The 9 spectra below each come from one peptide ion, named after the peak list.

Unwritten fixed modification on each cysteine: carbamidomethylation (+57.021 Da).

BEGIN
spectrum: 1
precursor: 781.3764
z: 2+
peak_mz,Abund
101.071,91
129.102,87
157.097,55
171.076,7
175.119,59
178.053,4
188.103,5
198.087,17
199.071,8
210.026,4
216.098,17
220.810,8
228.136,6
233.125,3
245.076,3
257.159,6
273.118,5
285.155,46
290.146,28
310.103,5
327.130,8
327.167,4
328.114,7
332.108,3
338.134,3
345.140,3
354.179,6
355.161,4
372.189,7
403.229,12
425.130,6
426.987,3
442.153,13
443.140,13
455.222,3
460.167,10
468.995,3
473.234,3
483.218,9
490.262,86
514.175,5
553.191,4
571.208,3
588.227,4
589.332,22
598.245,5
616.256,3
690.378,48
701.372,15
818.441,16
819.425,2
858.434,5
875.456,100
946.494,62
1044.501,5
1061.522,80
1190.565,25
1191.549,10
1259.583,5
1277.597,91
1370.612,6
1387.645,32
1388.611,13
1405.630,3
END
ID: GVQSEDAGQTVSIDR (prob. 0.99)
Theoretical neutral mass: 1560.7380 Da | Precursor error: +0.2 ppm | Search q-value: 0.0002 | Order not shown by the fragments: G1-V2
Identified fragments:
mz,ion
101.071,imm(Q)
129.102,a2+
157.097,b2+
175.119,y1+
188.103,internal QS-CO
198.087,internal QS-H2O
216.098,internal QS
228.136,internal VQ
245.076,internal ED
257.159,a3+
273.118,y2-NH3+
285.155,b3+
290.146,y2+
327.130,internal QSE-H2O
332.108,internal SED
345.140,internal QSE
354.179,b4-H2O+
355.161,b4-NH3+
372.189,b4+
403.229,y3+
460.167,internal QSED
473.234,y4-NH3+
483.218,b5-H2O+
490.262,y4+
589.332,y5+
598.245,b6-H2O+
616.256,b6+
690.378,y6+
818.441,y7+
858.434,y8-NH3+
875.456,y8+
946.494,y9+
1044.501,y10-NH3+
1061.522,y10+
1190.565,y11+
1259.583,y12-H2O+
1277.597,y12+
1370.612,b14-NH3+
1387.645,b14+

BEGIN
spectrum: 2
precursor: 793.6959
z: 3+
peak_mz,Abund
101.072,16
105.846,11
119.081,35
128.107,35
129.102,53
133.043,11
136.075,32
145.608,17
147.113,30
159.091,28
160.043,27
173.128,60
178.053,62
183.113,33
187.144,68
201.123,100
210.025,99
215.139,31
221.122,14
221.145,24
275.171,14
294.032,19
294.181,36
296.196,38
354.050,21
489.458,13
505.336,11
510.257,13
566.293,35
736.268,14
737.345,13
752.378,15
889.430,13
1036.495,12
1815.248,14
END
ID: VTITCSASSSVSYM[Oxidation]HWYQQK (prob. 0.90)
Theoretical neutral mass: 2378.0671 Da | Precursor error: -0.5 ppm | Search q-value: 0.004 | Order not shown by the fragments: V1-T2, I3-M14, Y17-Q18
Identified fragments:
mz,ion
101.072,imm(Q)
129.102,y1-H2O+
133.043,imm(C(cam))
136.075,imm(Y)
147.113,y1+
159.091,imm(W)
173.128,a2+
183.113,b2-H2O+
201.123,b2+
275.171,y2+
296.196,b3-H2O+
566.293,y4+
752.378,y5+
889.430,y6+

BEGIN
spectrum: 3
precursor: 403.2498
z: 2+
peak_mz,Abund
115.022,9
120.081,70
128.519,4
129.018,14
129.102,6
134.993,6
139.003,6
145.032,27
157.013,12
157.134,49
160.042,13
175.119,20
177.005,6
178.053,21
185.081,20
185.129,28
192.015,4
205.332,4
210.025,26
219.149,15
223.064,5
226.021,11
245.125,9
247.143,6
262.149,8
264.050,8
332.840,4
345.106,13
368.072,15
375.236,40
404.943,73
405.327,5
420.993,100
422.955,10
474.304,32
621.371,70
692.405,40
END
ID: LAFVLSR (prob. 0.99)
Theoretical neutral mass: 804.4858 Da | Precursor error: -0.9 ppm | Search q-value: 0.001 | Order not shown by the fragments: none
Identified fragments:
mz,ion
120.081,imm(F)
157.134,a2+
175.119,y1+
185.129,b2+
219.149,internal FV-CO
245.125,y2-NH3+
247.143,internal FV
262.149,y2+
375.236,y3+
474.304,y4+
621.371,y5+
692.405,y6+

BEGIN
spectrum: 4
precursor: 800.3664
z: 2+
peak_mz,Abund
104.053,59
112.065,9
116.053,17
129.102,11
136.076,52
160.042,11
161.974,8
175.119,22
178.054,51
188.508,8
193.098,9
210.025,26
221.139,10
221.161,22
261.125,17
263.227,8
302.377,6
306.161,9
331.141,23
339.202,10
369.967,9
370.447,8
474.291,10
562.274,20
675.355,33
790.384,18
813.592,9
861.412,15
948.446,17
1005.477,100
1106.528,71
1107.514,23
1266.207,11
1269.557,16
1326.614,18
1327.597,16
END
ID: AAMGYTGSADIQQMR (prob. 0.99)
Theoretical neutral mass: 1598.7181 Da | Precursor error: +0.1 ppm | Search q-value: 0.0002 | Order not shown by the fragments: A1-M3
Identified fragments:
mz,ion
104.053,imm(M)
136.076,imm(Y)
175.119,y1+
306.161,y2+
331.141,b4+
562.274,y4+
675.355,y5+
790.384,y6+
861.412,y7+
948.446,y8+
1005.477,y9+
1106.528,y10+
1326.614,y12+

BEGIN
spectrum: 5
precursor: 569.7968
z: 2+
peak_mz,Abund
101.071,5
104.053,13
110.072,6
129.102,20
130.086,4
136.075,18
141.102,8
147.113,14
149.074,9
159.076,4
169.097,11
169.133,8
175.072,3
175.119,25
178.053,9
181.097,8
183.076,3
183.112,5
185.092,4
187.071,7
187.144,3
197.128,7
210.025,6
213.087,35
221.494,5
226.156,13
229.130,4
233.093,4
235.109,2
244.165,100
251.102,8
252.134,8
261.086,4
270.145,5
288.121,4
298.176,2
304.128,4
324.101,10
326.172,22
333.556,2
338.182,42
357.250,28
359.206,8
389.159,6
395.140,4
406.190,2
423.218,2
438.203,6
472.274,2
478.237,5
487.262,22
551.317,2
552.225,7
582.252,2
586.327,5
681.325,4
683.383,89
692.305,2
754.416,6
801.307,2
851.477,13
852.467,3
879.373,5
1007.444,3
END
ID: ADTPAPVGAPSR (prob. 0.99)
Theoretical neutral mass: 1137.5778 Da | Precursor error: +1.1 ppm | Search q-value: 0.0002 | Order not shown by the fragments: A1-D2, G8-A9, P10-S11
Identified fragments:
mz,ion
159.076,a2+
175.119,y1+
187.071,b2+
252.134,internal TPA-H2O
270.145,internal TPA
288.121,b3+
359.206,y3+
438.203,b5-H2O+
487.262,y5+
586.327,y6+
683.383,y7+
754.416,y8+
851.477,y9+

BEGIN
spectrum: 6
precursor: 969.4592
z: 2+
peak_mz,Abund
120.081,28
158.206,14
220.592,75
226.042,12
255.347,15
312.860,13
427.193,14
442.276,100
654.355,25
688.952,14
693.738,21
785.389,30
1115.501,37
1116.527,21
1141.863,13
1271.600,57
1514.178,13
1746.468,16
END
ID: LGFDAYGVSQDMPDPVAR (prob. 0.90)
Theoretical neutral mass: 1936.8989 Da | Precursor error: +2.5 ppm | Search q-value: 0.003 | Order not shown by the fragments: L1-Y6, G7-V8, S9-D11, P13-D14, P15-R18
Identified fragments:
mz,ion
120.081,imm(F)
442.276,y4+
654.355,y6+
785.389,y7+
1115.501,y10+
1271.600,y12+

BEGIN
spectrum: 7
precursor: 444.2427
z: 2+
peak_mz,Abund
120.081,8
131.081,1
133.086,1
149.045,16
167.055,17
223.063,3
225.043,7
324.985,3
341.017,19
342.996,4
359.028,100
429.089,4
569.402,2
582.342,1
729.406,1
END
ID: SAFFFLR (prob. 0.90)
Theoretical neutral mass: 886.4701 Da | Precursor error: +0.8 ppm | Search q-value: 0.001 | Order not shown by the fragments: S1-A2, F4-R7
Identified fragments:
mz,ion
120.081,imm(F)
131.081,a2+
582.342,y4+
729.406,y5+

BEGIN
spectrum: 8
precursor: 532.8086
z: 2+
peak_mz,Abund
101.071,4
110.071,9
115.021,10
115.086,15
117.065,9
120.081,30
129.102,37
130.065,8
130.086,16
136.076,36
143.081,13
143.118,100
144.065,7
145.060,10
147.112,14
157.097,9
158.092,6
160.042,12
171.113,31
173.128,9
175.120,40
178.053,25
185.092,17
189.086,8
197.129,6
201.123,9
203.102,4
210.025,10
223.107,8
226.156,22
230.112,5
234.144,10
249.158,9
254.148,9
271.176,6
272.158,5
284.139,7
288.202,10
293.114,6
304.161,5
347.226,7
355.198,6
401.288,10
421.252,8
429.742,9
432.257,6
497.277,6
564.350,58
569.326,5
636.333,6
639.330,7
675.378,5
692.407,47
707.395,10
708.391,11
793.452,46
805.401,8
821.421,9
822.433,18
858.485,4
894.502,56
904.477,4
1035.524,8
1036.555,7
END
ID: GLTTQYLLR (prob. 0.99)
Theoretical neutral mass: 1063.6026 Da | Precursor error: +0.0 ppm | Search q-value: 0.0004 | Order not shown by the fragments: G1-L2
Identified fragments:
mz,ion
101.071,imm(Q)
136.076,imm(Y)
143.118,a2+
158.092,y1-NH3+
171.113,b2+
175.120,y1+
185.092,internal TT-H2O
203.102,internal TT
230.112,internal TQ
254.148,b3-H2O+
271.176,y2-NH3+
272.158,b3+
288.202,y2+
355.198,b4-H2O+
401.288,y3+
564.350,y4+
675.378,y5-NH3+
692.407,y5+
793.452,y6+
894.502,y7+

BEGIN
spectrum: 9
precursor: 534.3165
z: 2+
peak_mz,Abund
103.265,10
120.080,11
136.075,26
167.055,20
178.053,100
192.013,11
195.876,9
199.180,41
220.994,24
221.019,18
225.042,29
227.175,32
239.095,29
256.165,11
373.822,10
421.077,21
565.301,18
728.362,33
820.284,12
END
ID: LILYKFDR (prob. 0.90)
Theoretical neutral mass: 1066.6175 Da | Precursor error: +0.9 ppm | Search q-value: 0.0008 | Order not shown by the fragments: K5-R8
Identified fragments:
mz,ion
120.080,imm(F)
136.075,imm(Y)
199.180,a2+
227.175,b2+
565.301,y4+
728.362,y5+

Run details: The proteins had been digested by trypsin. The instrument used was Orbitrap Fusion. Peaks come from MaxQuant's processed lists, in which most multiply charged fragments are given as 1+.